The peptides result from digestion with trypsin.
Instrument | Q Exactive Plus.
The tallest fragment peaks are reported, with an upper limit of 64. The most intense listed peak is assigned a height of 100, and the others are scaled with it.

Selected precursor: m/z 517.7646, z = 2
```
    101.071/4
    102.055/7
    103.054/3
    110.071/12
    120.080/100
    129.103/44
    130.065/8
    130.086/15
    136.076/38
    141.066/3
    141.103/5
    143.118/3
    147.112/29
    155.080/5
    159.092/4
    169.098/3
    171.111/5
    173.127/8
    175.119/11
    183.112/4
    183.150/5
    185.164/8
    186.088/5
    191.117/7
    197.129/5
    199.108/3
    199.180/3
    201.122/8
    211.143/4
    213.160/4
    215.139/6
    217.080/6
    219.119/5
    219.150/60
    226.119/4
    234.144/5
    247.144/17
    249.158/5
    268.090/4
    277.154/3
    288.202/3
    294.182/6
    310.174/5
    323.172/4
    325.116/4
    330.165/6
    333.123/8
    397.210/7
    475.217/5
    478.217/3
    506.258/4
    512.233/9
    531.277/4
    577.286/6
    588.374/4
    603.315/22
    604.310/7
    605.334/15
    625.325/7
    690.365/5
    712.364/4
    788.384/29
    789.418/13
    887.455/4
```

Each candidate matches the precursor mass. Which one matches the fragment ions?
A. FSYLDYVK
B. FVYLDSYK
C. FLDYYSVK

B (FVYLDSYK). Matched fragment ions of the b and y series: 2 for A, 8 for B and 2 for C.

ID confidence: near certain, 99%
Assigned peaks: 147.112 y1, 310.174 y2, 397.210 y3, 512.233 y4, 625.325 y5, 788.384 y6, 887.455 y7, 247.144 b2, 129.103 y1-H2O, 130.086 y1-NH3, 219.150 a2, 249.158 internal YL-CO, 277.154 internal YL, 120.080 imm. F, 136.076 imm. Y